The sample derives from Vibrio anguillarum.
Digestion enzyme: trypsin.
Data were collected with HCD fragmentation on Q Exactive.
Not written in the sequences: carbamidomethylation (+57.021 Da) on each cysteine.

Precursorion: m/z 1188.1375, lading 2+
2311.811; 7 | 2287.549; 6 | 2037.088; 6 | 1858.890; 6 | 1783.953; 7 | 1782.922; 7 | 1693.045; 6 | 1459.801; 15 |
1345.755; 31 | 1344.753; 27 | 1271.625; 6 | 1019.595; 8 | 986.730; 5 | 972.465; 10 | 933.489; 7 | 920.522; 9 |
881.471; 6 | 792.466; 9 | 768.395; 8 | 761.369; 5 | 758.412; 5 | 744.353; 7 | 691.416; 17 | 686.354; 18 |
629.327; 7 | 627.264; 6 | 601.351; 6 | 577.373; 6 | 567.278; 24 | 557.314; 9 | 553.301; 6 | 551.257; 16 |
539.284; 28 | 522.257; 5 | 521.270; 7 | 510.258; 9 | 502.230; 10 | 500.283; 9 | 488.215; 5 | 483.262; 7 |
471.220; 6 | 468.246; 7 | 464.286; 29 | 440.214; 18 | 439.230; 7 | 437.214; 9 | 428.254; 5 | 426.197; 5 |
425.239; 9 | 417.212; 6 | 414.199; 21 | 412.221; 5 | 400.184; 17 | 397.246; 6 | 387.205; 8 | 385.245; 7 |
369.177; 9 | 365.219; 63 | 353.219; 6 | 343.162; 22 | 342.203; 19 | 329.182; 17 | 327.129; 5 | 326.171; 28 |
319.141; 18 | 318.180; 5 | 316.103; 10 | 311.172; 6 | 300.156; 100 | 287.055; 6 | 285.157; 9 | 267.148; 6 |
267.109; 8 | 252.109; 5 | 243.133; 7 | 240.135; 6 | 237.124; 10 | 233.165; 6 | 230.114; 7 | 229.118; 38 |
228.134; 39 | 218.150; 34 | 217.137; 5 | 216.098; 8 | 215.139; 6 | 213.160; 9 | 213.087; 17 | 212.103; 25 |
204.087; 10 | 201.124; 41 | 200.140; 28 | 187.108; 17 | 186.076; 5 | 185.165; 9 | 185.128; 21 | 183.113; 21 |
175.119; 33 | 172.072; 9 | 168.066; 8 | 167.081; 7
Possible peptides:
* LADLNGFSVNPDLVQTNIVFAK	secure
Modifications: none | Elemental formula: C108H171N27O33 | Precursor mass error: +3.0 ppm | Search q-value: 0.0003 | Residues the ladder does not order: L1-A2, L4-N10, P11-L13, A21-K22
What each peak is:
b2: 185.13
y2-18: 200.14
y2-17: 201.12
y2: 218.15
LNG internal: 285.16
b3: 300.16
VNP internal: 311.17
VFA internal: 318.18
NGF internal: 319.14
PDL internal: 326.17
NPD internal: 327.13
VQT internal: 329.18
DLN internal: 343.16
y3: 365.22
DLNG internal: 400.18
ADLN internal: 414.20
PDLV internal: 425.24
VNPD internal: 426.20
TNIV internal: 428.25
NPDL internal: 440.21
y4: 464.29
b5-17: 510.26
PDLVQ internal: 553.30
b6-17: 567.28
y5: 577.37
y6: 691.42
y7: 792.47
y8: 920.52
y9: 1019.60
y12: 1344.75
y12 isotope: 1345.76